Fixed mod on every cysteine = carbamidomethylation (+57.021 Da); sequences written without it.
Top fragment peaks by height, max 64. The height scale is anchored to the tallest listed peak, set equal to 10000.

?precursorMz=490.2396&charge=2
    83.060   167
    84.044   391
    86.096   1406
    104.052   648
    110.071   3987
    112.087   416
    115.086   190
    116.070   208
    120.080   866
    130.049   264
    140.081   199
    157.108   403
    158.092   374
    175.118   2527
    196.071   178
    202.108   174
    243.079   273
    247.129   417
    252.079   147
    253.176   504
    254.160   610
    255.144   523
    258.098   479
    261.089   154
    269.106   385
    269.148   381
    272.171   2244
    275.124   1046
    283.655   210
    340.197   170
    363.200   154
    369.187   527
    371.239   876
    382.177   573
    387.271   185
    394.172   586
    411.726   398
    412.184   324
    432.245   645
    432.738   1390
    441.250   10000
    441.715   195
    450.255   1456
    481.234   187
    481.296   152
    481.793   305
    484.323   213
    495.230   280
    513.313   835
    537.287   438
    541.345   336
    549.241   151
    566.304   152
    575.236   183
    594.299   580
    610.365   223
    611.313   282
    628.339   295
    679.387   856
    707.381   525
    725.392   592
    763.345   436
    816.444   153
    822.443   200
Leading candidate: RPDGS(ph)VIR (99%)
Modifications: phosphorylation on S5
Chemical formula: C37H67N14O15P
Precursor mass error: -0.2 ppm
Intensity explained: 45%
Bond coverage: 5 of 7
Order not shown by the fragments: G4-S5, V6-I7
Annotated peaks: 86.096 (Imm-L/I), 112.087 (Imm-R-17), 157.108 (y1-18), 158.092 (y1-17), 175.118 (y1), 254.160 (b2), 363.200 (y7-98^2), 369.187 (b3), 387.271 (y3), 412.184 (y7^2), 441.250 (precursor-98^2), 481.234 (precursor-18^2), 495.230 (b5-98), 513.313 (y5-98), 594.299 (b6-98), 628.339 (y6-98), 707.381 (b7-98), 725.392 (y7-98)

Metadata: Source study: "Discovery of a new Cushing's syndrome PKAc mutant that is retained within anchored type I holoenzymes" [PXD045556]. The study's record names Escherichia coli and Homo sapiens. The sample: material: purified recombinant PKA catalytic subunit; genotype: PKAc W196G; method: nano-LC C18, Orbitrap Fusion, HCD DDA.